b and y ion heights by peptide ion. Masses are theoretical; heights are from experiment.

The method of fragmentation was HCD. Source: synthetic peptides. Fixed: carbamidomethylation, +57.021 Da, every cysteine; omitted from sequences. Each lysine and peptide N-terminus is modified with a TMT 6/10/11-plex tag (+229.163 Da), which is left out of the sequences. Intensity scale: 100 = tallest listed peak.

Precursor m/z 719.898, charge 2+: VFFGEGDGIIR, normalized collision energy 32
<1264.677, 12> = b10+
<1151.593, 23> = b9+
<1110.558, 52> = y10+
<1038.509, 26> = b8+
<981.488, 60> = b7+
<963.489, 20> = y9+
<866.461, 3> = b6+
<816.421, 16> = y8+
<809.440, 17> = b5+
<759.400, 2> = y7+
<680.397, 7> = b4+
<630.357, 19> = y6+
<623.375, 16> = b3+
<573.336, 1> = y5+
<476.307, 24> = b2+
<458.309, 100> = y4+
<329.239, 46> = b1+
<288.203, 3> = y2+
<175.119, 34> = y1+

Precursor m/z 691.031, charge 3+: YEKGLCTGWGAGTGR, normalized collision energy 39
<1192.553, 41> = y12+
<1049.640, 7> = b5+
<1022.447, 27> = y10+
<948.988, 5> = b14++
<936.555, 7> = b4+
<879.534, 8> = b3+
<862.417, 35> = y9+
<839.930, 7> = y14++
<805.924, 21> = b10++
<777.413, 12> = b9++
<775.409, 15> = y13++
<761.369, 60> = y8+
<704.347, 27> = y7+
<684.373, 46> = b8++
<655.863, 18> = b7++
<605.339, 26> = b6++
<525.323, 32> = b5++
<522.276, 59> = b2+
<518.268, 60> = y6+
<468.781, 33> = b4++
<461.247, 25> = y5+
<440.271, 18> = b3++
<393.234, 49> = b1+
<390.210, 30> = y4+
<333.188, 13> = y3+
<232.140, 28> = y2+
<175.119, 100> = y1+

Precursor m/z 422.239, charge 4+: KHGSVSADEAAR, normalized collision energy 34
<818.400, 8> = y8+
<720.896, 5> = b10++
<719.332, 36> = y7+
<685.377, 20> = b9++
<632.300, 33> = y6+
<620.856, 42> = b8++
<563.343, 11> = b7++
<561.263, 60> = y5+
<527.824, 7> = b6++
<484.308, 5> = b5++
<480.933, 15> = b10+++
<457.254, 29> = b9+++
<446.236, 99> = y4+
<414.240, 100> = b8+++
<375.898, 12> = b7+++
<352.219, 38> = b6+++
<323.208, 15> = b5+++
<317.193, 81> = y3+
<290.185, 23> = b4+++
<246.156, 26> = y2+
<175.119, 67> = y1+

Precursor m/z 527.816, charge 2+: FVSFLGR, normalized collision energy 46
<823.492, 2> = b5+
<710.407, 25> = b4+
<678.393, 17> = y6+
<579.325, 16> = y5+
<563.339, 100> = b3+
<492.293, 10> = y4+
<476.307, 52> = b2+
<377.239, 64> = b1+
<345.224, 10> = y3+
<232.140, 18> = y2+
<175.119, 78> = y1+

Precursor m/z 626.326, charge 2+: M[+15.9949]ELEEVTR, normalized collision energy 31
<1077.534, 21> = b7+
<976.486, 46> = b6+
<877.417, 71> = b5+
<875.447, 42> = y7+
<748.375, 40> = b4+
<746.404, 44> = y6+
<633.320, 19> = y5+
<619.332, 37> = b3+
<506.248, 19> = b2+
<504.278, 78> = y4+
<377.206, 19> = b1+
<375.235, 86> = y3+
<276.167, 8> = y2+
<175.119, 100> = y1+

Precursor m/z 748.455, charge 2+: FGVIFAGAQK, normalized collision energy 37
<1119.672, 22> = y9+
<1062.651, 6> = y8+
<992.577, 15> = b8+
<963.582, 38> = y7+
<921.540, 16> = b7+
<864.518, 24> = b6+
<850.498, 63> = y6+
<793.481, 36> = b5+
<703.430, 48> = y5+
<646.413, 64> = b4+
<632.393, 53> = y4+
<575.371, 16> = y3+
<533.328, 100> = b3+
<504.334, 30> = y2+
<434.260, 54> = b2+
<377.239, 32> = b1+
<376.276, 42> = y1+

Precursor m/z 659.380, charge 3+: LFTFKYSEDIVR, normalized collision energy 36
<1589.862, 2> = b9+
<1238.694, 1> = y8+
<901.511, 18> = b11++
<881.436, 7> = y7+
<851.976, 17> = b10++
<817.443, 25> = y11++
<795.434, 100> = b9++
<743.909, 10> = y10++
<738.439, 10> = b4+
<737.921, 7> = b8++
<718.373, 8> = y6+
<693.385, 6> = y9++
<673.400, 8> = b7++
<629.884, 9> = b6++
<619.851, 3> = y8++
<591.370, 7> = b3+
<548.352, 20> = b5++
<502.298, 7> = y4+
<490.323, 68> = b2+
<387.271, 41> = y3+
<343.254, 75> = b1+
<274.187, 3> = y2+
<175.119, 50> = y1+